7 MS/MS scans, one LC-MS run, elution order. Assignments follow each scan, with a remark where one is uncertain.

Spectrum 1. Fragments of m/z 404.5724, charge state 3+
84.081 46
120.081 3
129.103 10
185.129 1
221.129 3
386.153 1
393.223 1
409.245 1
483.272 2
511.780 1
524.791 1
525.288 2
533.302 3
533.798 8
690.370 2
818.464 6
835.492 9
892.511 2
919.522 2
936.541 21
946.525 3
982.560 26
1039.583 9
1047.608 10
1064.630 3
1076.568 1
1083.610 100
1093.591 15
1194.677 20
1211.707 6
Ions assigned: 835.492 (y6), 982.560 (y7 +F), 1083.610 (y8 +T), 690.370 (y5-NH3), 818.464 (y6-NH3), 409.245 (y6-H2O++), 483.272 (y7-NH3++), 533.302 (y8-H2O++), 533.798 (y8-NH3++), 1211.707 (parent), 84.081 (imm(K-NH3)), 120.081 (imm(F))
First choice: KTFKQRRTF (probable, 90%)
Precursor error: +1.6 ppm; Matched intensity: 66%; Cleavages seen: 3 of 8; Measured neutral mass: 1210.695 Da

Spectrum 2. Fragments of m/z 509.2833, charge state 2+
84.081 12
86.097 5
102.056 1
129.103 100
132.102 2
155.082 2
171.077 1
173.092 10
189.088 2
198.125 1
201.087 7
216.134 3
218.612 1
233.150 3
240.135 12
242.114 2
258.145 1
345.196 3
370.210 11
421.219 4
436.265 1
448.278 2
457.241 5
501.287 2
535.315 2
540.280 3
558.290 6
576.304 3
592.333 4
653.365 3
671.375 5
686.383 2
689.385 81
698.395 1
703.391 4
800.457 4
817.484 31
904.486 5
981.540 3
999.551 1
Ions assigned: 132.102 (y1 +I), 233.150 (y2 +T), 448.278 (y4 +KS), 535.315 (y5 +S), 592.333 (y6 +G), 689.385 (y7 +P), 345.196 (y7++), 817.484 (y8 +K), 201.087 (b2 +AE), 671.375 (y7-H2O), 800.457 (y8-NH3), 173.092 (a2), 155.082 (int. PG), 171.077 (int. ST-H2O), 189.088 (int. ST), 198.125 (int. SK-H2O), 216.134 (int. SK), 240.135 (int. EK-H2O), 242.114 (int. PGS), 258.145 (int. EK), 370.210 (int. KPGS), 457.241 (int. PGSKS), 558.290 (int. PGSKST), 84.081 (imm(K-NH3)), 86.097 (imm(L/I)), 102.056 (imm(E))
First choice: AEKPGSKSTI (confident, 99%)
Precursor error: +1.8 ppm; Matched intensity: 62%; Cleavages seen: 7 of 9; Protein's organism: Homo sapiens; Measured neutral mass: 1016.552 Da

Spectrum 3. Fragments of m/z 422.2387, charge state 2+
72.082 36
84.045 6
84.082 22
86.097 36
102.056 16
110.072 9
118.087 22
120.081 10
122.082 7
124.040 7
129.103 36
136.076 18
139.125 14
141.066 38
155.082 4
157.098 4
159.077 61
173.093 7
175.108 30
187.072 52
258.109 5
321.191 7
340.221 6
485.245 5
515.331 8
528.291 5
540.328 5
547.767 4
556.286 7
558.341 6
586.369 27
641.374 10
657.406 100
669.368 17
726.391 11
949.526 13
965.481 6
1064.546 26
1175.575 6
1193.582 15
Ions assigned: 118.087 (y1 +V), 175.108 (y2 +G), 515.331 (y5 +RAL), 586.369 (y6 +A), 657.406 (y7 +A), 187.072 (b2 +GE), 258.109 (b3 +A), 485.245 (b5 +AR), 556.286 (b6 +A), 669.368 (b7 +L), 726.391 (b8 +G), 157.098 (y2-H2O), 159.077 (a2), 528.291 (a6), 641.374 (a7), 72.082 (imm(V)), 84.045 (imm(E-H2O)), 86.097 (imm(L/I)), 102.056 (imm(E))
First choice: GEAARALGV (confident, 99%)
Precursor error: +2.2 ppm; Matched intensity: 63%; Cleavages seen: 7 of 8; Protein's organism: Homo sapiens; Measured neutral mass: 842.463 Da

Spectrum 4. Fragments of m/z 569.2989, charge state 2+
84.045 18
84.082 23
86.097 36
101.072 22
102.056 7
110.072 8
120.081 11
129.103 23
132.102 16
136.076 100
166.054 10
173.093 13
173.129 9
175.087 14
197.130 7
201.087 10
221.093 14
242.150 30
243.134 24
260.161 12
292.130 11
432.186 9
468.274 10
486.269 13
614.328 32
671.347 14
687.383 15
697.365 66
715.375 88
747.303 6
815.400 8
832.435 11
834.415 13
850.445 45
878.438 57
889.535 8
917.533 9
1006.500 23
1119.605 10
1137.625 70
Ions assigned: 132.102 (y1 +L), 260.161 (y2 +Q), 486.269 (b4), 614.328 (b5 +Q), 715.375 (b6 +T), 878.438 (b7 +Y), 1006.500 (b8 +Q), 242.150 (y2-H2O), 243.134 (y2-NH3), 697.365 (b6-H2O), 687.383 (a6), 850.445 (a7), 292.130 (int. YQ), 84.045 (imm(E-H2O)), 86.097 (imm(L/I)), 101.072 (imm(Q)), 102.056 (imm(E)), 136.076 (imm(Y))
First choice: RISEQTYQL (confident, 99%)
Precursor error: +0.6 ppm; Matched intensity: 67%; Cleavages seen: 5 of 8; Protein's organism: Homo sapiens; Measured neutral mass: 1136.583 Da

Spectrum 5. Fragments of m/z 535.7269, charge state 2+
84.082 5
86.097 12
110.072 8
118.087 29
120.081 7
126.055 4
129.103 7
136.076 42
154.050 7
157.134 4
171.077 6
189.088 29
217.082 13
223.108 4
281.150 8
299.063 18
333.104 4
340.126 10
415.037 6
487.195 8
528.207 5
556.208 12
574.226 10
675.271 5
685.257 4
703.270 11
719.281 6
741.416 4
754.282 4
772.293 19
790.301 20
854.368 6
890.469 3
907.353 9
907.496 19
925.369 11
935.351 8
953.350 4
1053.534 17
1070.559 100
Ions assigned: 118.087 (y1 +V), 281.150 (y2 +Y), 854.368 (y7), 217.082 (b2 +SE), 703.270 (b6), 790.301 (b7 +S), 685.257 (b6-H2O), 772.293 (b7-H2O), 935.351 (b8-H2O), 189.088 (a2), 675.271 (a6), 340.126 (int. SDH), 487.195 (int. SDHF), 110.072 (imm(H)), 120.081 (imm(F)), 136.076 (imm(Y))
First choice: SESDHFSYV (confident, 99%)
Precursor error: +3.7 ppm; Matched intensity: 45%; Cleavages seen: 4 of 8; Protein's organism: Homo sapiens; Measured neutral mass: 1069.439 Da

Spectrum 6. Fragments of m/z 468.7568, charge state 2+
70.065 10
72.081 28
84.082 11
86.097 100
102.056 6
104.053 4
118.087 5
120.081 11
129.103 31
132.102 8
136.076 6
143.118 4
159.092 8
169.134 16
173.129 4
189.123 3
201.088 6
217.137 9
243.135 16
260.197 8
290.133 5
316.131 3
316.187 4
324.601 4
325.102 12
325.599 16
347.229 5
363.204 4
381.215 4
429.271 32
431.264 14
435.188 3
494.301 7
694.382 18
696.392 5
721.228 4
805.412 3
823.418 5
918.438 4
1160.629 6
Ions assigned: 132.102 (y1 +L), 260.197 (y2 +K), 347.229 (y3 +S), 494.301 (y4 +F), 694.382 (y6 +AE), 823.418 (y7 +E), 243.135 (b2 +LE), 805.412 (b7), 363.204 (int. FSK), 435.188 (int. AEFS), 84.082 (imm(K-NH3)), 86.097 (imm(L/I)), 102.056 (imm(E)), 120.081 (imm(F))
First choice: LEAEFSKL (confident, 99%)
Precursor error: +2.8 ppm; Matched intensity: 45%; Cleavages seen: 6 of 7; Protein's organism: Homo sapiens; Measured neutral mass: 935.499 Da

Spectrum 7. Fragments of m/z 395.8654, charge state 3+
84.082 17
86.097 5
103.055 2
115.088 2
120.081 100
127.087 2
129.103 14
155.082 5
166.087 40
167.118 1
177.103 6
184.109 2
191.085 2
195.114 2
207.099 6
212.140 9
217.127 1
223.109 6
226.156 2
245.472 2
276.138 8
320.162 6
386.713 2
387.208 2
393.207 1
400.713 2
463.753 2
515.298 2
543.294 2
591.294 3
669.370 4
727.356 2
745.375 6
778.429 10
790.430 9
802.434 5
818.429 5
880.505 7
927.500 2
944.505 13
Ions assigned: 166.087 (y1 +F), 223.109 (y2 +G), 320.162 (y3 +P), 276.138 (b2 +KM(+15.99)), 212.140 (b2-CH4SO), 127.087 (int. PG-CO), 155.082 (int. PG), 226.156 (int. PK), 591.294 (int. PKFSM), 84.082 (imm(K-NH3)), 120.081 (imm(F))
First choice: KM(+15.99)PKFSMPGF (likely, 80%); or KMPKFSM(+15.99)PGF (unlikely, 5%)
Protein's organism: Homo sapiens; Measured neutral mass: 1184.574 Da

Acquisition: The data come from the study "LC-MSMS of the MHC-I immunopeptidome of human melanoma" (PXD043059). The origin of the sample is Homo sapiens. Experimental condition: extract: MHC class I immunoprecipitated peptides. Measurement was carried out with no protease digestion. MS/MS acquired on orbitrap.